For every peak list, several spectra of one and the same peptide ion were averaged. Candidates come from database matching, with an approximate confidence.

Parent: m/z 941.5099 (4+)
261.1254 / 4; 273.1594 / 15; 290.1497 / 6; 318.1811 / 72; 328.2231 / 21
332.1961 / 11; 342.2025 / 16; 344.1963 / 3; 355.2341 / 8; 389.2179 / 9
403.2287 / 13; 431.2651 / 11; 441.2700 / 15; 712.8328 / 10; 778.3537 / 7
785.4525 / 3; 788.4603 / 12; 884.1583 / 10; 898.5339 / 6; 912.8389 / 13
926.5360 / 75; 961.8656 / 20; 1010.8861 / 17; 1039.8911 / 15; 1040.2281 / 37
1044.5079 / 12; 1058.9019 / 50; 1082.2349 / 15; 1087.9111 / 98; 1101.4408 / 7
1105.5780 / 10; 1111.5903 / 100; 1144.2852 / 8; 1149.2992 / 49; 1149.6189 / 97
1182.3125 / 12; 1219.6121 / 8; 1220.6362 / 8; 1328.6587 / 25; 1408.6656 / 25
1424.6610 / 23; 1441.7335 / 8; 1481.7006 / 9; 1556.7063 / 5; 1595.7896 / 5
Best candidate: FAVLASGSFFSGGLVAERDGIREPILGLDVLQTATR [90%]
Mods: none
Molecular formula: C169H272N46O51
Calculated mass: 3762.0105 Da
Peak labels: 1111.5903 y32^3+, 1087.9111 y31^3+, 926.5360 y17^2+, 318.1811 b3, 1058.9019 y30^3+, 1040.2281 y29^3+ isotope, 961.8656 y27^3+, 1010.8861 y28^3+, 1039.8911 y29^3+, 441.2700 internal LDVL, 912.8389 y26^3+, 788.4603 y7, 1182.3125 y34^3+, 431.2651 b4, 355.2341 internal AVLA

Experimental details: The analysed material came from Escherichia coli. Fragmentation used: HCD.